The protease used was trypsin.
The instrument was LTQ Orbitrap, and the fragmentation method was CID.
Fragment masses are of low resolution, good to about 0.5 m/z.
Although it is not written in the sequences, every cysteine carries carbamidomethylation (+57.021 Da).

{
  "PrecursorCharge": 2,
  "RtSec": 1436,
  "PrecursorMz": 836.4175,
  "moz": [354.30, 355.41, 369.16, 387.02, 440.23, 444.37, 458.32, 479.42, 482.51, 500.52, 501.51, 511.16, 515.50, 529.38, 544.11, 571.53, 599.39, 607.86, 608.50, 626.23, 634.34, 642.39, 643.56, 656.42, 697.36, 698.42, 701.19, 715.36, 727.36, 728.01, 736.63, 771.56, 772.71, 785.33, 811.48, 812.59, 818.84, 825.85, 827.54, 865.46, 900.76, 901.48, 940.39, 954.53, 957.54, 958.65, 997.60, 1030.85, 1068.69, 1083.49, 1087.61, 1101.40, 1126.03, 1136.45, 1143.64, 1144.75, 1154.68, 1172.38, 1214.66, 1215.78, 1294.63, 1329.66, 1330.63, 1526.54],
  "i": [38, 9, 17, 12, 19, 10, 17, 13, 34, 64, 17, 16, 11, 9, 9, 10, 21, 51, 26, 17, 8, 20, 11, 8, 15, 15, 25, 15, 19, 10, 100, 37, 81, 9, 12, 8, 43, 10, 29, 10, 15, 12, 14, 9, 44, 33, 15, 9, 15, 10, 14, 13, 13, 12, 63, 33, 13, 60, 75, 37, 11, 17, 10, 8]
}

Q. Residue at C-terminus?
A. That is lysine (K).

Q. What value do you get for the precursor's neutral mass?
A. The value is 1670.820 Da, the product of (m/z − 1.00728) and 2.

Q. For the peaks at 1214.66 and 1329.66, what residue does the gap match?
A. Here the gap is 115.00, a match for aspartate (D) with its residue mass of 115.03.

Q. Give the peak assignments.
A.
ion	m/z
b5-H2O	440.23
b5	458.32
y9²⁺	479.42
y4-H2O	482.51
y4	500.52
y4 isotope	501.51
b6-H2O	511.16
b6	529.38
y10²⁺	544.11
y5	571.53
y12²⁺	607.86
y6	642.39
y6 isotope	643.56
y13-H2O²⁺	656.42
b8-H2O	697.36
y14²⁺	701.19
b8	715.36
y15²⁺	736.63
y7	771.56
precursor-H2O²⁺	827.54
y8	900.76
b10	901.48
y9	957.54
y9 isotope	958.65
b12-H2O	1083.49
b12	1101.40
y11	1143.64
y11 isotope	1144.75
b13	1172.38
y12	1214.66
y12 isotope	1215.78
y13	1329.66
y13 isotope	1330.63

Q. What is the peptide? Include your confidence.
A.
1. AEAADAGEGEEAAPKKK (0.99)

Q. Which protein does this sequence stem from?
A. Trigger factor (tig, A0A8G2MRP0, Rhizobium leguminosarum), residues 465 to 481.